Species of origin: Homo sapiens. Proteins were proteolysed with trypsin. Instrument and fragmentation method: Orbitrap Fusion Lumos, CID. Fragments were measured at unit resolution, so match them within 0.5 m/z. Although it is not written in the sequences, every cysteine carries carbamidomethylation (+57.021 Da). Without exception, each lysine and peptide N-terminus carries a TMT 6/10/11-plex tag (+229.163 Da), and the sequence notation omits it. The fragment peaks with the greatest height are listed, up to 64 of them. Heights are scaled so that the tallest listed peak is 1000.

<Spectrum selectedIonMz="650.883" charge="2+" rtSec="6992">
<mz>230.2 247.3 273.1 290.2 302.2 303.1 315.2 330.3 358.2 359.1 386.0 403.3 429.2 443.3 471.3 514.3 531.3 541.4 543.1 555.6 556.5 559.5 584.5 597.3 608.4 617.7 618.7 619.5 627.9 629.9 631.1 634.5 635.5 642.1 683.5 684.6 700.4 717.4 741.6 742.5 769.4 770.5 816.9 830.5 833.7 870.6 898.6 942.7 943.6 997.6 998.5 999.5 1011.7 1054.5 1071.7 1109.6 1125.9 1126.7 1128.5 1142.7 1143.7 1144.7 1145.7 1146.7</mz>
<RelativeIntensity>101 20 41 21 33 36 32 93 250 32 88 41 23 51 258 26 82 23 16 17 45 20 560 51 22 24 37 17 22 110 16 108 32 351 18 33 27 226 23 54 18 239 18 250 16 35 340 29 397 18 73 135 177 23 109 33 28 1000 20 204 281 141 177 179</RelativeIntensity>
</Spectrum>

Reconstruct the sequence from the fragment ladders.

Given a precursor m/z of 650.883 and a charge of 2+, the neutral mass equals 1299.751 Da.

y ions, from the C-terminus, starting at water plus a proton (19.018):
y2 290.2: +271.2 = a gap that may be D + R (this step gives no order)
y3 403.3: +113.1 = L/I
y4 531.3: +128.0 = Q
y5 717.4: +186.1 = W
y6 830.5: +113.1 = L/I
y7 943.6: +113.1 = L/I
Spacing between the final y ion and MH+: 357.2 = Q with the terminal +229.16

b ions: N-terminus first, starting mass one proton (1.007):
b1 358.2: +357.2 = Q with the terminal +229.16
b2 471.3: +113.1 = L/I
b3 584.5: +113.2 = L/I
b4 770.5: +186.0 = W
b5 898.6: +128.1 = Q
b6 1011.7: +113.1 = L/I
b7 1126.7: +115.0 = D
(MH+ - H2O) less the final b ion: 156.0 = R

Sequence matched: QLLWQIDR (theoretical mass 1299.750 Da). Telling L from I takes more than these masses.

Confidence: 99%
Fragment assignments:
mz,ion
273.1,y2-NH3
290.2,y2
330.3,a1
358.2,b1
359.1,b1 13C
403.3,y3
443.3,a2
471.3,b2
514.3,y4-NH3
531.3,y4
556.5,a3
584.5,b3
642.1,parent-H2O(2+)
700.4,y5-NH3
717.4,y5
742.5,a4
770.5,b4
830.5,y6
870.6,a5
898.6,b5
943.6,y7
1011.7,b6
1109.6,b7-NH3
1126.7,b7